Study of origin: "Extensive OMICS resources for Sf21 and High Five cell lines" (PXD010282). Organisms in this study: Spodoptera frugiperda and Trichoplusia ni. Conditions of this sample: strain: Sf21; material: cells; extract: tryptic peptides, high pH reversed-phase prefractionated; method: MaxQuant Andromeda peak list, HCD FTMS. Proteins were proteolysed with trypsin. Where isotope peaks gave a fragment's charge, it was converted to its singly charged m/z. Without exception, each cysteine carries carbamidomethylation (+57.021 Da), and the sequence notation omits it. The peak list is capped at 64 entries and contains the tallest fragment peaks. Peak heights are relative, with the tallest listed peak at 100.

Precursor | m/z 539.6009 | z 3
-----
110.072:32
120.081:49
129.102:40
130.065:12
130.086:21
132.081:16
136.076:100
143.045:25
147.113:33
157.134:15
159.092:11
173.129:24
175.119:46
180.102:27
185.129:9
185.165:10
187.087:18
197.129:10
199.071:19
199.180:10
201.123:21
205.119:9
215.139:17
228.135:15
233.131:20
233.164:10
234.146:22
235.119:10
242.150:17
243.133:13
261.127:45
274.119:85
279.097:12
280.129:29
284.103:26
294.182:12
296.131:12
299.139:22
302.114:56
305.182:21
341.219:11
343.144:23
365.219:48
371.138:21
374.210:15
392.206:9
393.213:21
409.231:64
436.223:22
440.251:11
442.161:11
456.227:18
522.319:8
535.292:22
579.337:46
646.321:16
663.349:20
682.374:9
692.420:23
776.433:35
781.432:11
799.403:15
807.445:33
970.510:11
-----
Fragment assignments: 175.12: y1 +R, 409.23: y3 +PH, 205.12: y3^2, 522.32: y4 +L, 579.34: y5 +G, 692.42: y6 +L, 807.45: y7 +D, 970.51: y8 +Y, 371.14: b3 +LD(-h2o)C, 392.21: y3-17, 343.14: a3, 442.16: YYD internal, 110.07: H immonium, 136.08: Y immonium
Leading candidate: LD(-h2o)CLYYDLGLPHR
Assignment confidence: high
Calculated monoisotopic mass: 1615.7817 Da
Mass error: -0.5 ppm
Bond coverage: 8 of 12